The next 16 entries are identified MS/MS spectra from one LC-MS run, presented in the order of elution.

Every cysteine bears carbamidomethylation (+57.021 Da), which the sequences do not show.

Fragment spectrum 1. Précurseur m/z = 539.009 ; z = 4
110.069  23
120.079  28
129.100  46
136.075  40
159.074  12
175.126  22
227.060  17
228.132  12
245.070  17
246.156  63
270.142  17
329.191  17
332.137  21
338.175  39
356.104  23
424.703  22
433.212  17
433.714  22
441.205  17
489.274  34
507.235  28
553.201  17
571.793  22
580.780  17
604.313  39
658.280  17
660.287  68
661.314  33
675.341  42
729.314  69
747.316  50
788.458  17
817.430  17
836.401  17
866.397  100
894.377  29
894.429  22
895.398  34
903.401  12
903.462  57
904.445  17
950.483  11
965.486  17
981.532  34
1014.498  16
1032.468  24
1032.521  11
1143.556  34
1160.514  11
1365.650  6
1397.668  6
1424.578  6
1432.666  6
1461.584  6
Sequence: ATRSEDSFVQEDLADKDAR (99%)
Identified fragments: 120.079 [F immonium]; 246.156 [y2]; 329.191 [b3]; 338.175 [y6^2+]; 489.274 [y4]; 580.780 [y10^2+]; 604.313 [y5]; 660.287 [b6]; 675.341 [y6]; 729.314 [b7-H2O]; 747.316 [b7]; 903.462 [y8]; 1014.498 [y9-H2O]; 1032.468 [y18-H2O^2+]

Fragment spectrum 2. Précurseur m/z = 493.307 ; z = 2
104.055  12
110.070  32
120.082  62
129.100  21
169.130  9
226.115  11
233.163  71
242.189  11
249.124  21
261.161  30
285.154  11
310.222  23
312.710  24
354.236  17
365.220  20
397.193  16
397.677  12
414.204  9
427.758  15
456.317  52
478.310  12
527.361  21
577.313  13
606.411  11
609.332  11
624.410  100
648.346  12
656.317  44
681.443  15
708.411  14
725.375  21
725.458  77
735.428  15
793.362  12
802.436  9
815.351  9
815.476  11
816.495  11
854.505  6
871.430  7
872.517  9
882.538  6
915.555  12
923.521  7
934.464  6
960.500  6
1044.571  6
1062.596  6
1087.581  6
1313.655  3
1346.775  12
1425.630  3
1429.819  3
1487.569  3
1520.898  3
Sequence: LFTPAPVLK (99%)
Identified fragments: 120.082 [F immonium]; 233.163 [a2]; 242.189 [y2-H2O]; 249.124 [int(FT)]; 261.161 [b2]; 312.710 [y6^2+]; 365.220 [int(PAPV)]; 427.758 [y8-H2O^2+]; 456.317 [y4]; 527.361 [y5]; 609.332 [b6-H2O]; 624.410 [y6]; 708.411 [b7-H2O]; 725.458 [y7]; 854.505 [y8-H2O]; 872.517 [y8]

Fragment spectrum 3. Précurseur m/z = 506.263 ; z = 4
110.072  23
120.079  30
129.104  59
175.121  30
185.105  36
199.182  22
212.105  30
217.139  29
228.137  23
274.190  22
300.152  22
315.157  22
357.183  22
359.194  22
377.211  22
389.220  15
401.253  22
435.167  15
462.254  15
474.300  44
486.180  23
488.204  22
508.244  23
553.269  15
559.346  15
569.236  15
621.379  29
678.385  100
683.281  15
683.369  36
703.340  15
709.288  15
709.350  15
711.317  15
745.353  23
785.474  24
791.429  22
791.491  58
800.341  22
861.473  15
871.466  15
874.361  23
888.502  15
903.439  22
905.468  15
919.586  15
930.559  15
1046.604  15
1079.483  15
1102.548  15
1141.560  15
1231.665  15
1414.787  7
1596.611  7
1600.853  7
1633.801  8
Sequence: QTPSDKADMEKLGFSLVR (90%)
Identified fragments: 120.079 [F immonium]; 175.121 [y1]; 212.105 [b2-H2O]; 274.190 [y2]; 474.300 [y4]; 621.379 [y5]; 683.369 [y12^2+]; 791.491 [y7]; 919.586 [y8]

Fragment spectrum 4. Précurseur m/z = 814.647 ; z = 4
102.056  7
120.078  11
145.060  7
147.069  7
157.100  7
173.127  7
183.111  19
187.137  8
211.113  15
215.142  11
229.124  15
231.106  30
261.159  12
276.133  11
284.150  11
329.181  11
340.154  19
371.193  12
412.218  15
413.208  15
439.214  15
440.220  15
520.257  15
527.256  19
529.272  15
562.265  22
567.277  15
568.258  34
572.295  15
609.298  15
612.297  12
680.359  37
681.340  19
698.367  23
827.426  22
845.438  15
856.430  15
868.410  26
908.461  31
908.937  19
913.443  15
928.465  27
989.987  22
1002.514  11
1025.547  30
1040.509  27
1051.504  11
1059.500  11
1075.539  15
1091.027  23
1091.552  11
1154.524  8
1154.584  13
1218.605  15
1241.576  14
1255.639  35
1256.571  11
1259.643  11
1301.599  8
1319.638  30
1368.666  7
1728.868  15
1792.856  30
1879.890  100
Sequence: QVEVELFTETTVSGSSEITESHKQSM(ox)SLR (90%)
Identified fragments: 102.056 [E immonium]; 120.078 [F immonium]; 145.060 [int(SG)]; 261.159 [int(LF)]; 329.181 [a3]; 340.154 [b3-NH3]; 439.214 [b4-NH3]; 567.277 [b5-H2O]; 568.258 [b5-NH3]; 609.298 [y5]; 680.359 [b6-H2O]; 681.340 [b6-NH3]; 698.367 [b6]; 827.426 [b7-H2O]; 845.438 [b7]; 868.410 [y15^2+]; 928.465 [b8-H2O]; 989.987 [y18^2+]; 1002.514 [y8]; 1025.547 [y9-CH4SO]; 1040.509 [y19^2+]; 1075.539 [b9]; 1091.027 [y20^2+]; 1218.605 [y10]; 1255.639 [y11-CH4SO]; 1319.638 [y11]; 1792.856 [y16]; 1879.890 [y17]

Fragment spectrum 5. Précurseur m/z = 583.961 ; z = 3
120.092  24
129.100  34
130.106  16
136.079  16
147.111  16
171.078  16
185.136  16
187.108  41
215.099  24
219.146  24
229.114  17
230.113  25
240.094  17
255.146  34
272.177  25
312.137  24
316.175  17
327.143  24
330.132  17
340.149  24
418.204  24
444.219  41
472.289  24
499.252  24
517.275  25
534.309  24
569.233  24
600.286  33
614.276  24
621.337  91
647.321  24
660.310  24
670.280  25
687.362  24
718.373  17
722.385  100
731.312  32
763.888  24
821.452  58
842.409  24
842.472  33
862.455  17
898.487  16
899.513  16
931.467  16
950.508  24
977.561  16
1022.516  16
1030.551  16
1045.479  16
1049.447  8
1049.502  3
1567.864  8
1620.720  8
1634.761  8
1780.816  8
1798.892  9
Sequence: DVDTQELQVTSYVPR (90%)
Identified fragments: 187.108 [a2]; 215.099 [b2]; 255.146 [y2-NH3]; 330.132 [b3]; 499.252 [int(QELQ)]; 517.275 [y4-NH3]; 534.309 [y4]; 621.337 [y5]; 670.280 [b6-H2O]; 722.385 [y6]; 821.452 [y7]

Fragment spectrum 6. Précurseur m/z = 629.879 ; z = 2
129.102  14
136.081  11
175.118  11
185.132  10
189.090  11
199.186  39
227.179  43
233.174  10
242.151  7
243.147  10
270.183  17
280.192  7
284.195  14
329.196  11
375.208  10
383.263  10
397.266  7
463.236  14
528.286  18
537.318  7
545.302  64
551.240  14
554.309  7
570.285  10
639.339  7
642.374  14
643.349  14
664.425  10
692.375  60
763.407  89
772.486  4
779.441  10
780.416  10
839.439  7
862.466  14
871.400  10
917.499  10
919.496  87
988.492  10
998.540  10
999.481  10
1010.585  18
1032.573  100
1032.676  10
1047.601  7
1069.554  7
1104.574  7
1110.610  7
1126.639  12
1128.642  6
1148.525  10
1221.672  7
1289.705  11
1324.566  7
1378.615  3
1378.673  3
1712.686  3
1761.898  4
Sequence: IIIGVAFPTATR (99%)
Identified fragments: 175.118 [y1]; 227.179 [b2]; 270.183 [int(IGV)]; 284.195 [int(IIG)]; 329.196 [y3-H2O]; 383.263 [int(IIGV)]; 528.286 [y5-NH3]; 545.302 [y5]; 692.375 [y6]; 763.407 [y7]; 862.466 [y8]; 919.496 [y9]; 1032.573 [y10]; 1128.642 [y11-NH3]

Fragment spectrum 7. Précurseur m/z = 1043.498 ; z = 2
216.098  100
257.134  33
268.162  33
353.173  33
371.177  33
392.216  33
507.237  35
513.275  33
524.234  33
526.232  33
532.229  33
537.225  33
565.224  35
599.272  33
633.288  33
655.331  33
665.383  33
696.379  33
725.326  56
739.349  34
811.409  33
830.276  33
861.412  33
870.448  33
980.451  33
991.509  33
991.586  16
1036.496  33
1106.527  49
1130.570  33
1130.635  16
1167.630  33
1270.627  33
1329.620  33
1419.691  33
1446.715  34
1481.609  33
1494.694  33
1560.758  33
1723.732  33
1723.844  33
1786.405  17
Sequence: TNFYNVQIDYYNQYIK (90%)
Identified fragments: 216.098 [b2]; 526.232 [b4]; 739.349 [b6]; 811.409 [y6-NH3]; 1106.527 [y8]; 1446.715 [y11]; 1560.758 [y12]; 1723.844 [y13]

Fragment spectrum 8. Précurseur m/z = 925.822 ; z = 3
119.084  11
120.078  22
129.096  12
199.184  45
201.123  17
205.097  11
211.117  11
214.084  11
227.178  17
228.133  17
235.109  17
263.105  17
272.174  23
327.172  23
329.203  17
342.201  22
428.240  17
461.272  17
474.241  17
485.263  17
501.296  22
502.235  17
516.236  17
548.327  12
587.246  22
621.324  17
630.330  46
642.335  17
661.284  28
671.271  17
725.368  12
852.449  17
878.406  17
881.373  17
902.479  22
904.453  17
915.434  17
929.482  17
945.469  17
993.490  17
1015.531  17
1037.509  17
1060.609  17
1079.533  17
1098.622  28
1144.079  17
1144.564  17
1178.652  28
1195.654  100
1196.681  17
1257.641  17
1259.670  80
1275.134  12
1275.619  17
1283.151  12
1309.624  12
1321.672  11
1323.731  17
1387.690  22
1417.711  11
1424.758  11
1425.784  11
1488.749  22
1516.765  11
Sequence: LLDFGSLSNLQVTQPPVGM(ox)NFKTPR (90%)
Identified fragments: 120.078 [F immonium]; 199.184 [a2]; 227.178 [b2]; 272.174 [y2]; 342.201 [b3]; 621.324 [y11-H2O^2+]; 630.330 [y11^2+]; 902.479 [y8-CH4SO]; 929.482 [b9-H2O]; 1015.531 [y18^2+]; 1144.079 [y21^2+]; 1195.654 [y11-CH4SO]; 1259.670 [y11]; 1275.134 [y23^2+]; 1387.690 [y12]; 1424.758 [y13-CH4SO]; 1488.749 [y13]

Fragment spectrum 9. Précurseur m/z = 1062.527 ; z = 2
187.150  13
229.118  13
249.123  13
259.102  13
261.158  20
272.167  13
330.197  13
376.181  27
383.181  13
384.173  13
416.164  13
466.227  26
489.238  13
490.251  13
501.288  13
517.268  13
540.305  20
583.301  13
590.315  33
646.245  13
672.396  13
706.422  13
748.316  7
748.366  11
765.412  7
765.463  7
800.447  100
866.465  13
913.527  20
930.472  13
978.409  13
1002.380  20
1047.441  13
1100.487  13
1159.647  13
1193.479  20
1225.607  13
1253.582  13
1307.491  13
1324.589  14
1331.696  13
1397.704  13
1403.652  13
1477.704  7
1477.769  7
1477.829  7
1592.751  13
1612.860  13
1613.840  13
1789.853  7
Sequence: GVVEFDGENTYLPLTIDGGK (90%)
Identified fragments: 261.158 [y3]; 376.181 [y4]; 590.315 [y6]; 800.447 [y8]; 913.527 [y9]; 1159.647 [y11-H2O]; 1324.589 [b12]; 1403.652 [b13-H2O]; 1477.769 [y14]; 1592.751 [y15]

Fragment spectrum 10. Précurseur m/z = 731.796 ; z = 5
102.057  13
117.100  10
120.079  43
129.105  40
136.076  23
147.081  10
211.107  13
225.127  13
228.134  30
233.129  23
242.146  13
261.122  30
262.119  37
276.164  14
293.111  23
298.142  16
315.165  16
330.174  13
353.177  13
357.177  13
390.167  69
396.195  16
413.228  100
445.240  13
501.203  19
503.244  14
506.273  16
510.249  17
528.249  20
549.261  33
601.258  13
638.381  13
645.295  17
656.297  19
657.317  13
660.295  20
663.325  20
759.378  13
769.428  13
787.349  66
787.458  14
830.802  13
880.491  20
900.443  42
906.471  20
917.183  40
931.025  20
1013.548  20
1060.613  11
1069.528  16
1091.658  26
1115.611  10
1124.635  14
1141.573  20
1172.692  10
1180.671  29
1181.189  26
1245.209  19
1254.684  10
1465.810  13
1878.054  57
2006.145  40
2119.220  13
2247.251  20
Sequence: VQSSFNLEPYEIQIKPLREKLQLLMQDHTR selected as M+1 (90%)
Identified fragments: 120.079 [F immonium]; 136.076 [Y immonium]; 211.107 [b2-NH3]; 228.134 [b2]; 233.129 [int(PY-CO)]; 261.122 [int(PY)]; 262.119 [int(FN)]; 276.164 [y2]; 293.111 [int(YE)]; 298.142 [b3-NH3]; 315.165 [b3]; 357.177 [int(NLE)]; 390.167 [int(EPY)]; 396.195 [y3-NH3]; 413.228 [y3]; 510.249 [y4-H2O]; 528.249 [y4]; 549.261 [b5]; 645.295 [b6-H2O]; 759.378 [b7-NH3]; 787.349 [y6]; 787.458 [y19^3+]; 900.443 [y7]; 917.183 [y22^3+]; 931.025 [y15-NH3^2+]; 1115.611 [y18-NH3^2+]; 1141.573 [y9]; 1180.671 [y19^2+]; 1245.209 [y20^2+]; 1254.684 [y10]; 1878.054 [y15]; 2006.145 [y16]; 2119.220 [y17]; 2247.251 [y18]

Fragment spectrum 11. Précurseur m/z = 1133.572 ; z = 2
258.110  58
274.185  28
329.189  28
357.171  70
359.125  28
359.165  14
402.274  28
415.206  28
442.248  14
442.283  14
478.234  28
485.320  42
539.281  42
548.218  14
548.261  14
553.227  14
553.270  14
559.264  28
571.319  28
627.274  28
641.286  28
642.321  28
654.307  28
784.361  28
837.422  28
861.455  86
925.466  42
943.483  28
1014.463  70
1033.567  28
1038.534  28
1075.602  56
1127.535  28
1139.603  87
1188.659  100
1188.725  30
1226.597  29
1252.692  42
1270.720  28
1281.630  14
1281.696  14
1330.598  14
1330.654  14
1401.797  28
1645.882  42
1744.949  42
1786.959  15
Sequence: (ac)-ASGVTVDENVLTIFNDM(ox)KVR (90%)
Identified fragments: 258.110 [b3]; 274.185 [y2]; 357.171 [b4]; 485.320 [y4-CH4SO]; 539.281 [b6-H2O]; 654.307 [b7-H2O]; 861.455 [y7-CH4SO]; 925.466 [y7]; 1014.463 [b10]; 1038.534 [y8]; 1139.603 [y9]; 1252.692 [y10]

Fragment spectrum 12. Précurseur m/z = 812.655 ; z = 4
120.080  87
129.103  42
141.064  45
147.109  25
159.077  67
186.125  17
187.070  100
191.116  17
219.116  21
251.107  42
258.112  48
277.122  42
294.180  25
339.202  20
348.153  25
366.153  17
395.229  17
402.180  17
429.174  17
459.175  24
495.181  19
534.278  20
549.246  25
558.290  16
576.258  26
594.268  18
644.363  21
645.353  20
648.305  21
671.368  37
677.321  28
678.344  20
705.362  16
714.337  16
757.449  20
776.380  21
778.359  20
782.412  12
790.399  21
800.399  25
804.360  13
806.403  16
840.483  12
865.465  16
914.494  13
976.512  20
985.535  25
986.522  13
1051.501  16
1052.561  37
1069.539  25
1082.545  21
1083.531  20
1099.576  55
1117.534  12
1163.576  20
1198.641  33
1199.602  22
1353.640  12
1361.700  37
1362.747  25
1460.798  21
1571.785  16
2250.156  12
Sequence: GEAFEMFSVIKSEGFQVYVNGKELYTFK (90%)
Identified fragments: 120.080 [F immonium]; 129.103 [y1-H2O]; 159.077 [a2]; 187.070 [b2]; 258.112 [b3]; 294.180 [y2]; 348.153 [int(EAF)]; 395.229 [y3]; 558.290 [y4]; 671.368 [y5]; 782.412 [y6-H2O]; 985.535 [y8]; 1082.545 [y9-NH3]; 1099.576 [y9]; 1198.641 [y10]; 1361.700 [y11]; 1460.798 [y12]; 1571.785 [y13-NH3]; 2250.156 [y19]

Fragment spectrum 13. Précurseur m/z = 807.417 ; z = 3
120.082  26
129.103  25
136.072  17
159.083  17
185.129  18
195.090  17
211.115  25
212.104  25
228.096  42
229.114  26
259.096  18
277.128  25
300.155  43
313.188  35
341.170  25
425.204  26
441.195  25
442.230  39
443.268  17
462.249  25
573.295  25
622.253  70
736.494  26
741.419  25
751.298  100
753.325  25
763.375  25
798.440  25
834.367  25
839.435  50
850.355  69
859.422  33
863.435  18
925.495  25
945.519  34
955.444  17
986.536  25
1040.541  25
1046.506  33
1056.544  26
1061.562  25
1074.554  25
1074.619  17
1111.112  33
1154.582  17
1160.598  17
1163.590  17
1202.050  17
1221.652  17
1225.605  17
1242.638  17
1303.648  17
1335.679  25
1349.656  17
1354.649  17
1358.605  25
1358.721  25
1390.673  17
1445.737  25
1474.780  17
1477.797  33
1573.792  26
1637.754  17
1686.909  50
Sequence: (ac)-ANLTEATSLQQFEELLKNNSK (90%)
Identified fragments: 120.082 [F immonium]; 129.103 [y1-H2O]; 228.096 [b2]; 313.188 [a3]; 425.204 [b4-NH3]; 442.230 [b4]; 573.295 [y5-NH3]; 839.435 [y14^2+]; 925.495 [y16^2+]; 945.519 [y8]; 1040.541 [y18^2+]; 1221.652 [y10]; 1573.792 [y13-NH3]

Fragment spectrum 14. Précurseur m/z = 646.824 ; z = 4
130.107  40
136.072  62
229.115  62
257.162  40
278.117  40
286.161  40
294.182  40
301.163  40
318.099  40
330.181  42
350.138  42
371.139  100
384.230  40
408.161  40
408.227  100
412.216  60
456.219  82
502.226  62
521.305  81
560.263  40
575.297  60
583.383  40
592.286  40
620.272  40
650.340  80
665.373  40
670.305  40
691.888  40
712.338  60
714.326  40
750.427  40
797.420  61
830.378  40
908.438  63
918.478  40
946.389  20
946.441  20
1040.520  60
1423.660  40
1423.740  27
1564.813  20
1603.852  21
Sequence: EGMALYLQGVVPTNADQFEINFK (90%)
Identified fragments: 294.182 [y2]; 371.139 [b4-H2O]; 408.227 [y3]; 412.216 [int(VPTN)]; 502.226 [b5]; 521.305 [y4]; 650.340 [y5]; 712.338 [y12^2+]; 797.420 [y6]; 908.438 [y7-NH3]; 946.441 [b9-NH3]; 1040.520 [y8]; 1423.660 [y12]

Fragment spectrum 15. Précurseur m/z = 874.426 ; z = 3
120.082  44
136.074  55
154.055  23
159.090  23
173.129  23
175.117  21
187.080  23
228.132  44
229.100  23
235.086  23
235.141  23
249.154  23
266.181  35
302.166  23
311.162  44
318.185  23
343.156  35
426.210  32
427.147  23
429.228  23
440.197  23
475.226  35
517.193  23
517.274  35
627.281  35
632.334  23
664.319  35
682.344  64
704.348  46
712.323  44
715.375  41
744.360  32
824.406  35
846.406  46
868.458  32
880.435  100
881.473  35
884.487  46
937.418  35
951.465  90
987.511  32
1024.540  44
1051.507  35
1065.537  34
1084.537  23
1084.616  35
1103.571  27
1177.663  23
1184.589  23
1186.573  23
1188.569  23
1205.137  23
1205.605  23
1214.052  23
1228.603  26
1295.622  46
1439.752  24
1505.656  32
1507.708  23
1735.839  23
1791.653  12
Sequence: VSM(ox)ENILVYYVDEVAPTFTMQR (90%)
Identified fragments: 120.082 [F immonium]; 136.074 [Y immonium]; 175.117 [y1]; 664.319 [y5-H2O]; 682.344 [y5]; 880.435 [y7]; 951.465 [y8]; 1065.537 [b9]; 1228.603 [b10]

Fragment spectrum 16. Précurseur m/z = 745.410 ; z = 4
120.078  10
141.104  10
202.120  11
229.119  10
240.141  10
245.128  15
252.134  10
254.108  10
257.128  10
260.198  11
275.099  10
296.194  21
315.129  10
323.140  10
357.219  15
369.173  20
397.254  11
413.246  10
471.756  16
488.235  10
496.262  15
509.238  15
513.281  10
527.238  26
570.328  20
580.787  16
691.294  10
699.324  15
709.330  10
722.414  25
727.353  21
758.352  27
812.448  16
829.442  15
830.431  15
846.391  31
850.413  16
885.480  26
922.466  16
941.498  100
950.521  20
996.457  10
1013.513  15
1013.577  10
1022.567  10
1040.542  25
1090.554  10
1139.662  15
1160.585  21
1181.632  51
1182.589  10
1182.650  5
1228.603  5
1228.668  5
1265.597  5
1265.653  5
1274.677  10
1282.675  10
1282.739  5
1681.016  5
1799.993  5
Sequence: AALKGELEEVVLSLLMTPAQYDSFLLK (90%)
Identified fragments: 120.078 [F immonium]; 260.198 [y2]; 570.328 [b6]; 722.414 [y6]; 812.448 [b8]; 885.480 [y7]; 941.498 [b9]; 1013.513 [y8]; 1022.567 [b10-H2O]; 1181.632 [y10]; 1265.653 [y11-NH3]; 1282.675 [y11]

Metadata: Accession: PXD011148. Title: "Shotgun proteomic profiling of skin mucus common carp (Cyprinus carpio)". The origin of the sample is Cyprinus carpio. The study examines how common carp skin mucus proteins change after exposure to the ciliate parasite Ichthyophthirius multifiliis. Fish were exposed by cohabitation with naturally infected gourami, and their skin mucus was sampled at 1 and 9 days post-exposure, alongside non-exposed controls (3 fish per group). Recorded for this sample: material: skin mucus; treatment: non-exposed control; group: non-exposed control. Peptides were produced with trypsin as the protease. The measurements were made on TripleTOF 5600.